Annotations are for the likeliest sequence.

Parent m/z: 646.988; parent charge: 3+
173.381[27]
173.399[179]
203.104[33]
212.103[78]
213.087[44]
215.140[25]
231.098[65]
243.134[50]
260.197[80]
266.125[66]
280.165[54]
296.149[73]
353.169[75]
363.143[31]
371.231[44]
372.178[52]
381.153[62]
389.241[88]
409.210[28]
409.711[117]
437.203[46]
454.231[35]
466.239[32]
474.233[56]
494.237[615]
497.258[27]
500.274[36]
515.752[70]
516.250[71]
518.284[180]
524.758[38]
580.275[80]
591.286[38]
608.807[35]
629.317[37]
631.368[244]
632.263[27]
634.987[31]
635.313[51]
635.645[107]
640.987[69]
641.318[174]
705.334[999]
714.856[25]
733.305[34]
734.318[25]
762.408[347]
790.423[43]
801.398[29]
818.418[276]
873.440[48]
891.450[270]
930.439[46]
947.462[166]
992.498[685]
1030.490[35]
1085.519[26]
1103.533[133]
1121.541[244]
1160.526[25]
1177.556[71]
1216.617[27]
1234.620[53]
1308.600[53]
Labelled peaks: 260.197 [y2], 389.241 [y3], 518.284 [y4], 631.368 [y5], 762.408 [y6], 891.450 [y7], 992.498 [y8], 1121.541 [y9], 1234.620 [y10], 266.125 [b2], 381.153 [b3], 494.237 [b4], 591.286 [b5], 296.149 [b5++], 705.334 [b6], 353.169 [b6++], 818.418 [b7], 409.711 [b7++], 947.462 [b8], 474.233 [b8++], 524.758 [b9++], 1177.556 [b10], 1308.600 [b11], 371.231 [y3-H2O], 500.274 [y4-H2O], 873.440 [y7-H2O], 1103.533 [y9-H2O], 1216.617 [y10-H2O], 608.807 [y10-H2O++], 714.856 [y12-NH3++], 363.143 [b3-H2O], 801.398 [b7-NH3], 930.439 [b8-NH3], 1030.490 [b9-H2O], 515.752 [b9-H2O++], 516.250 [b9-NH3++], 1160.526 [b10-NH3], 580.275 [b10-H2O++], 466.239 [a4], 790.423 [a7], 640.987 [precursor-H2O+++], 641.318 [precursor-NH3+++], 203.104 [int. ET-CO], 212.103 [int. PN], 213.087 [int. ET-H2O], 215.140 [int. LE-CO], 231.098 [int. ET], 243.134 [int. LE], 372.178 [int. LEE], 454.231 [int. QDLP]
Interpretation: HQDLPNLETEMLEEIK (0.99)
Modified residues: none | Formula: C83H135N21O30S | Calculated mass: 1937.9404 Da | Explained intensity: 90% | Backbone bonds with an ion: 13 of 15 | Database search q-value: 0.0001 | Observed mass: 1937.942 Da | Order not fixed by the main ion series: H1-Q2, I15-K16

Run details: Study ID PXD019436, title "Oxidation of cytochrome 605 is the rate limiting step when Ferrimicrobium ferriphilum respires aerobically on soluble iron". The origin of the sample is Ferrimicrobium acidiphilum DSM 19497. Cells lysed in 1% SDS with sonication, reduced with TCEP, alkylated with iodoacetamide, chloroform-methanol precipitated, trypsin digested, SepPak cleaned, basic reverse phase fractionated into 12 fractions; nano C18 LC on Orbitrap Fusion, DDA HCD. Recorded for this sample: run type: fraction series; strain: DSM 19497; material: cells; fraction: basic reverse phase fraction 06. Proteins were digested with trypsin. Tandem mass spectra were obtained on Orbitrap Fusion by means of HCD fragmentation.